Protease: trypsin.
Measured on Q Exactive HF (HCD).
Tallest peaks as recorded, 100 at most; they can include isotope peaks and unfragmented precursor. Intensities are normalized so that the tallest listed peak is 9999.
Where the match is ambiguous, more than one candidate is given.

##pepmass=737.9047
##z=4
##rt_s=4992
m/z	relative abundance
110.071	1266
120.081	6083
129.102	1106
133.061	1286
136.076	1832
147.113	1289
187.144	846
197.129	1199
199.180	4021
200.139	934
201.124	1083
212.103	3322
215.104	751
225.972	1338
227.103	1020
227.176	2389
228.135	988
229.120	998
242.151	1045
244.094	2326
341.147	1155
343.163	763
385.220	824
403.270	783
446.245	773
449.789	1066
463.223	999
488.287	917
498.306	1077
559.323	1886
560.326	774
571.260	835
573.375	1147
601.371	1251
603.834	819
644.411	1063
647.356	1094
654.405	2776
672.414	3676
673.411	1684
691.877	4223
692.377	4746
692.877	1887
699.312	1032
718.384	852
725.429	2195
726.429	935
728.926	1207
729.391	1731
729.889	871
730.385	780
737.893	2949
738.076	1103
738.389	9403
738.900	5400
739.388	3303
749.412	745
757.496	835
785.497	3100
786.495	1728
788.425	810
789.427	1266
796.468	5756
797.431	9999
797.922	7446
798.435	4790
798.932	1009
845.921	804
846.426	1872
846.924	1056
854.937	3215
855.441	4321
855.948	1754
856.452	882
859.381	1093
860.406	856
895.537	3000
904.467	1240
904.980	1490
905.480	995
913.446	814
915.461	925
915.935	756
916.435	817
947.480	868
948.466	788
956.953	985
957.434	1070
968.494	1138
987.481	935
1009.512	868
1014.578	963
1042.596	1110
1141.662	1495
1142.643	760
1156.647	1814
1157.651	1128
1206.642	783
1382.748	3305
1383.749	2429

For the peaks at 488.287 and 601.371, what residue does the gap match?
Spacing 113.084 -> leucine or isoleucine (L/I), residue mass 113.084.

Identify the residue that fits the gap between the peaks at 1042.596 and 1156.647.
The observed gap, 114.051, agrees with the residue mass of asparagine (N), 114.043.

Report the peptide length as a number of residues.
The peptide has 28 residues.

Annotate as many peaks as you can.
147.113 y1, 385.220 y3, 498.306 y4, 725.429 y7, 796.468 y8, 895.537 y9, 1042.596 y10, 1156.647 y11, 1382.748 y13, 691.877 y13 2+, 797.431 y15 2+, 854.937 y16 2+, 904.467 y17 2+, 968.494 y18 2+, 227.176 b2, 488.287 b5, 601.371 b6, 672.414 b7, 785.497 b8, 1141.662 b11, 129.102 y1-H2O, 788.425 y15-H2O 2+, 846.426 y16-NH3 2+, 199.180 a2, 573.375 a6, 644.411 a7, 757.496 a8, 200.139 internal QV-CO, 201.124 internal LD-CO, 212.103 internal PN, 215.104 internal VD, 227.103 internal PE, 228.135 internal QV, 229.120 internal LD, 242.151 internal GIA, 244.094 internal DQ, 341.147 internal NPE, 343.163 internal DQV, 699.312 internal PNPENF, 110.071 imm(H), 120.081 imm(F), 673.411 b7 iso1, 692.377 y13 2+ iso1, 692.877 y13 2+ iso2, 726.429 y7 iso1, 786.495 b8 iso1, 846.924 y16-NH3 2+ iso1, 855.441 y16 2+ iso1, 855.948 y16 2+ iso2, 856.452 y16 2+ iso3, 1157.651 y11 iso1, 1383.749 y13 iso1

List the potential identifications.
ILGFGIALLDQVDPNPENFVAAGVIHTK - 99%

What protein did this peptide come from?
AP-2 complex subunit alpha (LOC118302121, A0A8D3ARE6), residues 888 to 915 (other genes whose proteins hold it: 2).

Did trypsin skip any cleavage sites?
None.

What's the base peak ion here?
m/z 797.431 is assigned as y15 2+, that is, the last 15 residues (PNPENFVAAGVIHTK), charge 2+.

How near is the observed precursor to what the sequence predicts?
The error is +3.0 ppm relative to the theoretical m/z of 737.9025.